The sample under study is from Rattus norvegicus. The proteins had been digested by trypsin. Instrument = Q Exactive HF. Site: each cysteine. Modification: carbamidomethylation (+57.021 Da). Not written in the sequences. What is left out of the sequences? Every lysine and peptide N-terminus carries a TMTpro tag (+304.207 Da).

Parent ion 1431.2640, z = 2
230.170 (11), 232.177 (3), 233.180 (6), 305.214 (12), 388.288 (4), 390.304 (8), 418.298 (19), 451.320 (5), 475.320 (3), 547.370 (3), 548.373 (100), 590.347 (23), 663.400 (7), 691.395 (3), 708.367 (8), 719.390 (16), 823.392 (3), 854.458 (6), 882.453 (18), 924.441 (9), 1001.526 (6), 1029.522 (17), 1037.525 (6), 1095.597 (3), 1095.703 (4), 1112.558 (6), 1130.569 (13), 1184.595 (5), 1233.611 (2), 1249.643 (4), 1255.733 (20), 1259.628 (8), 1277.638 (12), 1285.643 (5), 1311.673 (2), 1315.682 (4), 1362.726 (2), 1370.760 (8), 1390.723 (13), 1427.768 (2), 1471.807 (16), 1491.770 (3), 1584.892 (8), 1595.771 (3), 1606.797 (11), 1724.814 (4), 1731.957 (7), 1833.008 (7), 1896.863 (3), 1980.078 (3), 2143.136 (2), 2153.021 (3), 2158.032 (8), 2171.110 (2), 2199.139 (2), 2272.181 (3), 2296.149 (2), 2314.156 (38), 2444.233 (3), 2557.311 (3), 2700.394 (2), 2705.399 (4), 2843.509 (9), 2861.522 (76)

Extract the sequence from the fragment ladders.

Precursor record: m/z 1431.2640 | charge 2+ | neutral mass 2860.513 Da.

y ions, from the C-terminus, starting at water plus a proton (19.018):
y1 451.320: +432.302 = K(+304.21)
y2 548.373: +97.053 = P
y3 663.400: +115.027 = D
y4 1095.703: +432.303 = K(+304.21)
y5 1255.733: +160.030 = C(+57.02)
y6 1370.760: +115.027 = D
y7 1471.807: +101.047 = T
y8 1584.892: +113.085 = L/I
y9 1731.957: +147.065 = F
y10 1833.008: +101.051 = T
y11 1980.078: +147.070 = F
y12 2143.136: +163.058 = Y
y13 2272.181: +129.045 = E
y15 2444.233: +172.052 = a gap (could be D + G, in either order)
Between the last y ion and the whole peptide (MH+): 417.29 = L/I with the terminal +304.21

b fragments, read from the N-terminus, starting with one proton (1.007):
b1 418.298: +417.291 = L/I with the terminal +304.21
b2 475.320: +57.022 = G
b3 590.347: +115.027 = D
b4 719.390: +129.043 = E
b5 882.453: +163.063 = Y
b6 1029.522: +147.069 = F
b7 1130.569: +101.047 = T
b8 1277.638: +147.069 = F
b9 1390.723: +113.085 = L/I
b10 1491.770: +101.047 = T
b11 1606.797: +115.027 = D
b13 2199.139: +592.342 = a gap (could be C(+57.02) + K(+304.21), in either order)
b14 2314.156: +115.017 = D
Delta (MH+ - H2O - last b): 529.35 = a gap (could be K(+304.21) + P, in either order)

The matching sequence is IGDEYFTFITDCKDPK, which has a calculated mass of 2860.514 Da. The mass differences alone cannot distinguish L from I.

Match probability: 0.99
Peak assignments:
305.214 → intact tag
390.304 → a1
418.298 → b1
451.320 → y1
475.320 → b2
548.373 → y2
590.347 → b3
663.400 → y3
691.395 → a4
708.367 → int(DCK)
719.390 → b4
823.392 → int(DCKD)
854.458 → a5
882.453 → b5
1001.526 → a6
1029.522 → b6
1095.703 → y4
1112.558 → b7-18
1130.569 → b7
1249.643 → a8
1255.733 → y5
1259.628 → b8-18
1277.638 → b8
1362.726 → a9
1370.760 → y6
1390.723 → b9
1471.807 → y7
1491.770 → b10
1584.892 → y8
1606.797 → b11
1731.957 → y9
1833.008 → y10
1980.078 → y11
2143.136 → y12
2199.139 → b13
2272.181 → y13
2296.149 → b14-18
2314.156 → b14
2444.233 → y15
2861.522 → p